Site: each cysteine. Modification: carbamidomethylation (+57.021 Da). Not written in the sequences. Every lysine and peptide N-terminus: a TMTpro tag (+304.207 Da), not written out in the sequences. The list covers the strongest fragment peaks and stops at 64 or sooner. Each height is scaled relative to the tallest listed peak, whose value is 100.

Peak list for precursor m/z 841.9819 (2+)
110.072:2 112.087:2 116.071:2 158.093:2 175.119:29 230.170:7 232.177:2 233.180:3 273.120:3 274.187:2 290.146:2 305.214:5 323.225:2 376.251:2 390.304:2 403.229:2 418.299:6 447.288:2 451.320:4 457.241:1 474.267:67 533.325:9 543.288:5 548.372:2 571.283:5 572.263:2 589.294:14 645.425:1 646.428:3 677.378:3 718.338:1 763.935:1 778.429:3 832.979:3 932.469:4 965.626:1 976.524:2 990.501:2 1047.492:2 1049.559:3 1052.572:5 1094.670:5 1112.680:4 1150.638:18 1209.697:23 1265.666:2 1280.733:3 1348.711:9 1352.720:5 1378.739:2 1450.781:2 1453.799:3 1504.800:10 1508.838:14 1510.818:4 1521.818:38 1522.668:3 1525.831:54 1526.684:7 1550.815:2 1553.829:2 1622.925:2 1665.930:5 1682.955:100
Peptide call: LDKEN(deam)AIDR (confidence 50%); or LDKEN(deam)ALDR (confidence 50%)
Peak labels (top candidate): immonium R-NH3 = 112.087, y1-NH3 = 158.093, y1 = 175.119, y2-NH3 = 273.120, y2 = 290.146, cleaved tag = 305.214, a1 = 390.304, y3 = 403.229, b1 = 418.299, y4-NH3 = 457.241, y4 = 474.267, b2 = 533.325, y5-H2O = 571.283, y5-NH3 = 572.263, y5 = 589.294, internal-DKE = 677.378, y6 = 718.338, prec-H2O²⁺ = 832.979, b3 = 965.626, b4 = 1094.670, y7 = 1150.638, b5 = 1209.697, y8 = 1265.666, b6 = 1280.733, b8 = 1508.838, prec = 1682.955

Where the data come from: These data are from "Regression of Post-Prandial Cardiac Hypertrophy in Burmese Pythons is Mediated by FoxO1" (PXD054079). Organism(s): Python bivittatus. Protease: trypsin. MS instrument: Q Exactive HF-X. Where isotope peaks gave a fragment's charge, it was converted to its singly charged m/z.